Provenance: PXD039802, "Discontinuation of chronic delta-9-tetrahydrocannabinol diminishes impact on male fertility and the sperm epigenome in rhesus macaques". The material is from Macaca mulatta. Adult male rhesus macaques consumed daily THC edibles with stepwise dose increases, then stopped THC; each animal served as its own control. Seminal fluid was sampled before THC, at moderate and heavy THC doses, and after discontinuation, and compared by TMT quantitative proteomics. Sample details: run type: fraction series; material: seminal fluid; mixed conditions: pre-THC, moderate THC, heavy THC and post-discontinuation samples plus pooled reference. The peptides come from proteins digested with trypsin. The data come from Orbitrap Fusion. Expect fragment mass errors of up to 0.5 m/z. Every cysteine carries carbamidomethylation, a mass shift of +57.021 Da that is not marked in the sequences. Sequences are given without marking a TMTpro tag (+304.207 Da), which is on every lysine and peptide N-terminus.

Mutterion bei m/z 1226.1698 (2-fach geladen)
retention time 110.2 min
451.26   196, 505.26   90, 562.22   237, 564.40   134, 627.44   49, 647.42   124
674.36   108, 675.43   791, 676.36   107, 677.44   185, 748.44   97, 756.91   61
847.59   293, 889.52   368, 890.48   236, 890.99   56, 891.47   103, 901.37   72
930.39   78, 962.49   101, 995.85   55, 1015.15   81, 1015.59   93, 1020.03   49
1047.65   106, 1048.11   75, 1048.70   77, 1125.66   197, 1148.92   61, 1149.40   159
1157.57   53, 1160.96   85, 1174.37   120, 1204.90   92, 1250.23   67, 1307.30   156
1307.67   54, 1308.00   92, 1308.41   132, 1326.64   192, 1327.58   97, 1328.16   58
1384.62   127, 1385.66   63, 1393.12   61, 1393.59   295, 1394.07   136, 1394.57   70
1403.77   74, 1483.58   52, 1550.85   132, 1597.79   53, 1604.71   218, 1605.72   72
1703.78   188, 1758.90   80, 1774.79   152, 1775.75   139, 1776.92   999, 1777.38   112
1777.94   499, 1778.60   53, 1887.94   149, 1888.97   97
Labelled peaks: 451.26 y1, 564.40 y2, 677.44 y3, 748.44 y4, 847.59 y5, 962.49 y6, 1125.66 y7, 1403.77 y9, 1550.85 y10, 1776.92 y12, 505.26 b2, 562.22 b3, 675.43 b4, 901.37 b6, 1326.64 b9, 1604.71 b11, 1703.78 b12, 1774.79 b13, 1887.94 b14, 1758.90 y12-H2O, 647.42 a4, 676.36 b4+i, 1327.58 b9+i, 1605.72 b11+i, 1775.75 b13+i, 1888.97 b14+i
Call: EAGIPEFYDYDVALIK (confidence 99%)
Mass error: +0.8 ppm | Share of listed intensity explained: 55% | Cleavages seen: 12 of 15 | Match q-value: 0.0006 | Stretches of unproven order: E1-A2, P5-E6, Y8-D9